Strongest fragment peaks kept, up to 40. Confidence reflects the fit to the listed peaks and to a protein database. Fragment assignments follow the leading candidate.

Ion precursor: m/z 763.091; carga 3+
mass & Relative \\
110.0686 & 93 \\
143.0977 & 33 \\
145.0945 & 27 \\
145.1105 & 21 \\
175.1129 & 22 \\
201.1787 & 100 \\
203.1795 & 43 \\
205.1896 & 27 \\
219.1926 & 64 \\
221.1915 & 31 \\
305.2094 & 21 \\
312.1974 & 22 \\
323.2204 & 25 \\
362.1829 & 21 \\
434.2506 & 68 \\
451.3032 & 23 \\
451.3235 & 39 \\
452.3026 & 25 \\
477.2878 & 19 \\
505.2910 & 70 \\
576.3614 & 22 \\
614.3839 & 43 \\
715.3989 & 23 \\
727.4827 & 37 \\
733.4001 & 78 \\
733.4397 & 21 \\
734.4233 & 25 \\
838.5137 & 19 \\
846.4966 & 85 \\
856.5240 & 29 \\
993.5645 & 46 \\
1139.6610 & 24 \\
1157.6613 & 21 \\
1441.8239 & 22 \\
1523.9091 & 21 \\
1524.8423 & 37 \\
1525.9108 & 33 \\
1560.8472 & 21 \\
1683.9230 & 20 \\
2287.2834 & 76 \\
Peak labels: 451.32 is y1 +K[+304.2054] | 614.38 is y2 +Y | 856.52 is y4 +EL | 993.56 is y5 +H | 1441.82 is y9 | 1683.92 is y11 +EL | 434.25 is b1 +[+304.2054]-E | 505.29 is b2 +A | 733.40 is b4 +VE | 846.50 is b5 +L | 1157.66 is b8 +PLT | 1560.85 is b11 +HHE | 838.51 is y4-H2O | 715.40 is b4-H2O | 1139.66 is b8-H2O | 576.36 is a3 | 2287.28 is p | 110.07 is imm. H
Top hit: [+304.2054]-EAVELPLTHHELYK[+304.2054] [confident]
Modified residues: an iTRAQ 8-plex tag on the N-terminus and an iTRAQ 8-plex tag on K14 | Matched intensity: 54% | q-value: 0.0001 | Protein's organism: Arachis hypogaea | Precursor neutral mass: 2286.251 Da | Order taken from the database: P6-T8

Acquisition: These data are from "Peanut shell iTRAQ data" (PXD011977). The material is from Arachis hypogaea. iTRAQ-labelled peptides pooled, fractionated by high-pH (pH 9.8) reversed-phase HPLC on a Prominence system, fractions analysed on a TripleTOF 5600. Sample details: run type: fraction series; material: shell; extract: high-pH reversed-phase peptide fraction; itraq channels: mixed treatment conditions. Proteins were proteolysed with trypsin. The instrument used was TripleTOF 5600.